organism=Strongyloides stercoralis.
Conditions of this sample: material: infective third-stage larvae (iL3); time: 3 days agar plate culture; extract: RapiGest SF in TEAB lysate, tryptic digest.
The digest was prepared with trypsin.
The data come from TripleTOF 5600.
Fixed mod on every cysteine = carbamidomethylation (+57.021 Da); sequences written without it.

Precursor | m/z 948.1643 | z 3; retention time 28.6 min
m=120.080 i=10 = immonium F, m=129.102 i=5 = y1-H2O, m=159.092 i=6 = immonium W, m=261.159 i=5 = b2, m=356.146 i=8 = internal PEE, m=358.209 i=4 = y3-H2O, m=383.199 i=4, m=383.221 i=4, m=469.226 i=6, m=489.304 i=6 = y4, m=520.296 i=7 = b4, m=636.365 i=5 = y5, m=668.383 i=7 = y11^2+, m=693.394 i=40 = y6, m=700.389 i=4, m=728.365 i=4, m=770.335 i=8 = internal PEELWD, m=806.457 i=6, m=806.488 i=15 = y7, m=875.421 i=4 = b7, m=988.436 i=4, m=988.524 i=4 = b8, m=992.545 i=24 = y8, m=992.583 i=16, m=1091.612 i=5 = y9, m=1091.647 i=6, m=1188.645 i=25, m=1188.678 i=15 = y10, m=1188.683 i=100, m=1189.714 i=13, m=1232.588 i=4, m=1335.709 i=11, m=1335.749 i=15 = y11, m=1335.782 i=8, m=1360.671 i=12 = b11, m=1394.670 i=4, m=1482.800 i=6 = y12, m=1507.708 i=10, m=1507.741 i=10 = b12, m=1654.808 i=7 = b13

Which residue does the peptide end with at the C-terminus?
It is lysine (K).

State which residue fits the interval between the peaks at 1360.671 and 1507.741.
Observed difference: 147.070. Matching residue: phenylalanine (F). Residue mass: 147.068.

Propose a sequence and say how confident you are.
IFKMPEELWDAFFPVWLGFLQTK
Chance of being right: 99%

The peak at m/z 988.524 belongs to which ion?
m/z 988.524 is identified as b8, representing the first 8 residues (IFKMPEEL), charge 1+.